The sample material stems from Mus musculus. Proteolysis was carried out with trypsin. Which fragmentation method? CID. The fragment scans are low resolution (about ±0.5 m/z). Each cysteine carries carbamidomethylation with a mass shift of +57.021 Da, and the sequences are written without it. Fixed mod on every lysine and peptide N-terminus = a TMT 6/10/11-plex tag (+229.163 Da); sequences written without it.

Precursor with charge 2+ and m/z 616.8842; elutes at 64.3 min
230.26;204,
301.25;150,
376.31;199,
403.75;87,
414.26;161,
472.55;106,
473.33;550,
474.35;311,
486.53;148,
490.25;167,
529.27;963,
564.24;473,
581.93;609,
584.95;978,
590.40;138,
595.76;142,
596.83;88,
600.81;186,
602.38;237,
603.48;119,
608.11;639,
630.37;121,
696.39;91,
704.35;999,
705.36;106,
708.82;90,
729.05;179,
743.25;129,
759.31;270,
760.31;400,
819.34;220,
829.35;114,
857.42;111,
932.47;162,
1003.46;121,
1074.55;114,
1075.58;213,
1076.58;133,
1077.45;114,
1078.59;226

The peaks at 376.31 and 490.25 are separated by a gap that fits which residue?
Taking the difference yields 113.94, in agreement with asparagine (N), residue mass 114.04.

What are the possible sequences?
  ALDTLNK 99%

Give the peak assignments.
b(1)+ 301.25
y(1)+ 376.31
b(2)+ 414.26
y(2)+ 490.25
b(3)+ 529.27
p-H2O++ 608.11
b(4)+ 630.37
y(4)+ 704.35
y(4)+ 13C 705.36
b(5)+ 743.25
y(5)+ 819.34
b(6)+ 857.42
y(6)+ 932.47

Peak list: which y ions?
y1, y2, y4, y5 and y6.

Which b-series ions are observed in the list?
b1, b2, b3, b4, b5 and b6.

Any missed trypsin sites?
Zero.